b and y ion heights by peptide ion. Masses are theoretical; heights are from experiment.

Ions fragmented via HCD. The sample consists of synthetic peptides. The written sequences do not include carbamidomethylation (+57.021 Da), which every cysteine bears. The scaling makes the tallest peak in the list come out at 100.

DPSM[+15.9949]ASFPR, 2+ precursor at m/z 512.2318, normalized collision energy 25
175.119,5 <y1>
213.087,24 <b2>
272.172,51 <y2>
300.119,24 <b3>
362.676,5 <y6++>
406.192,33 <y7++>
419.240,32 <y3>
447.154,21 <b4>
454.718,89 <y8++>
506.272,67 <y4>
518.192,24 <b5>
577.309,100 <y5>
605.224,12 <b6>
724.345,41 <y6>
752.292,8 <b7>
811.377,59 <y7>
908.429,1 <y8>

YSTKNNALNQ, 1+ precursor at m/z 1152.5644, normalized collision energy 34
147.076,27 <y1>
251.103,27 <b2>
261.119,32 <y2>
352.150,12 <b3>
374.203,13 <y3>
480.245,17 <b4>
594.288,100 <b5>
708.331,57 <b6>
779.368,100 <b7>
801.421,19 <y7>
892.452,44 <b8>
902.469,14 <y8>
1006.495,32 <b9>

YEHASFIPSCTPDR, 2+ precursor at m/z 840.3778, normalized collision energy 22
175.119,4 <y1>
387.199,4 <y3>
430.172,16 <b3>
488.246,2 <y4>
501.209,19 <b4>
588.241,11 <b5>
694.325,54 <y12++>
735.309,17 <y6>
735.310,17 <b6>
758.846,3 <y13++>
832.362,100 <y7>
848.394,64 <b7>
945.446,23 <y8>
945.446,23 <b8>
1092.514,12 <y9>
1179.546,26 <y10>
1250.583,13 <y11>
1387.642,1 <y12>
1505.637,1 <b13>

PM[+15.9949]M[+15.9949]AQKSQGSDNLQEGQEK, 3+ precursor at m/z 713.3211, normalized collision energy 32
147.113,30 <y1>
245.095,79 <b2>
276.155,32 <y2>
392.131,20 <b3>
416.214,8 <y7++>
461.235,90 <y4>
463.168,25 <b4>
467.710,15 <b8++>
539.736,11 <b10++>
590.278,87 <y5>
597.250,50 <b11++>
654.271,39 <b12++>
710.813,29 <b13++>
718.337,100 <y6>
719.321,57 <b6>
774.368,26 <y14++>
831.421,55 <y7>
838.398,13 <y15++>
873.916,25 <y16++>
931.904,9 <b17++>
945.464,51 <y8>
947.434,77 <y17++>
1020.952,29 <y18++>
1060.491,34 <y9>
1147.523,26 <y10>
1204.544,67 <y11>
1332.603,11 <y12>
1419.635,18 <y13>
1420.620,17 <b13>

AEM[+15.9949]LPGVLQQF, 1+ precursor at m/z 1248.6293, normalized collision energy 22
166.086,1 <y1>
294.145,1 <y2>
348.122,2 <b3>
422.203,2 <y3>
461.206,5 <b4>
535.287,3 <y4>
558.259,2 <b5>
615.281,2 <b6>
634.356,2 <y5>
691.377,1 <y6>
714.349,43 <b7>
788.430,100 <y7>
827.433,40 <b8>
901.514,12 <y8>
955.492,29 <b9>
1048.550,7 <y9>
1083.550,31 <b10>
1177.592,1 <y10>

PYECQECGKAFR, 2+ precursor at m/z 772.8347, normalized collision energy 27
175.119,19 <y1>
261.123,59 <b2>
322.187,12 <y2>
390.166,47 <b3>
393.224,37 <y3>
521.319,7 <y4>
550.197,17 <b4>
578.255,24 <y9++>
578.341,24 <y5>
642.777,99 <y10++>
678.255,18 <b5>
724.308,100 <y11++>
738.372,40 <y6>
807.298,18 <b6>
867.414,50 <y7>
967.328,8 <b7>
995.473,38 <y8>
1152.445,24 <b9>
1155.503,84 <y9>
1223.482,9 <b10>
1284.546,84 <y10>
1370.550,10 <b11>
1447.609,17 <y11>

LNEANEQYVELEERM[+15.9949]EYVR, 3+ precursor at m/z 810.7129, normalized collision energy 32
175.119,59 <y1>
228.134,100 <b2>
357.177,44 <b3>
437.251,28 <y3>
499.740,13 <y7++>
620.803,23 <y9++>
685.324,28 <y10++>
734.859,31 <y11++>
816.390,32 <y12++>
880.420,39 <y13++>
944.941,34 <y14++>
1001.962,60 <y15++>
1037.481,36 <y16++>
1061.490,51 <b9>
1102.002,31 <y17++>
1127.515,38 <y8>
1128.510,13 <b18++>

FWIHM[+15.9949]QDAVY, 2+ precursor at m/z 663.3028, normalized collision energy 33
182.081,91 <y1>
281.150,22 <y2>
334.155,34 <b2>
430.200,5 <b6++>
487.713,80 <b7++>
523.232,10 <b8++>
584.298,14 <b4>
731.333,15 <b5>
859.392,19 <b6>
974.419,52 <b7>
1045.456,100 <b8>
1144.524,11 <b9>

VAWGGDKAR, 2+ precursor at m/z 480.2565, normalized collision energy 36
171.113,31 <b2>
175.119,100 <y1>
246.156,8 <y2>
302.164,6 <y6++>
374.251,25 <y3>
395.204,10 <y7++>
430.722,7 <y8++>
546.299,9 <y5>
603.321,91 <y6>
789.400,43 <y7>
860.437,18 <y8>